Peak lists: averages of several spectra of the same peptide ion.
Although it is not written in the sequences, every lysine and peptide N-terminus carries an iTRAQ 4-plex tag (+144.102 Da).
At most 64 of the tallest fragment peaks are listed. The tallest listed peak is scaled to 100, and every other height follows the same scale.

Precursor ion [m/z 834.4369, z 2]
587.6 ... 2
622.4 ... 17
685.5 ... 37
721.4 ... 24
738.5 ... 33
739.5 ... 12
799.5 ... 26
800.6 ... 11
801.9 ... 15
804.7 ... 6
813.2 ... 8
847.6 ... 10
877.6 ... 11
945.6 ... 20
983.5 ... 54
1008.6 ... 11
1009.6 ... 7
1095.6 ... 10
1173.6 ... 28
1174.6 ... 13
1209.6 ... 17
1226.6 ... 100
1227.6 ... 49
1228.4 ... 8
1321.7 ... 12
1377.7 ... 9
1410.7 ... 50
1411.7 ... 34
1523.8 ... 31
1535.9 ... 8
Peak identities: 1226.6 is y9, 983.5 is y7, 1410.7 is y11, 1227.6 is y9 13C, 685.5 is b5, 1411.7 is y11 13C, 738.5 is y5, 1173.6 is b9, 799.5 is b6, 721.4 is y5-NH3, 1209.6 is y9-NH3, 1174.6 is b9 13C, 1321.7 is y10-H2O, 739.5 is y5 13C, 800.6 is b6 13C, 1095.6 is y8-NH3, 1377.7 is b11
Best hit: IAINENMNEFGK, secure, 99%
Backbone bonds with an ion: 7 of 11 | Protein match: Acetyl-coenzyme A carboxylase carboxyl transferase subunit alpha, chloroplastic (CAC3, Q9LD43) | Residues: 377-388

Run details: The origin of the sample is Arabidopsis thaliana. The peptide ions were fragmented by CID. Fragment tolerance: 0.5 m/z.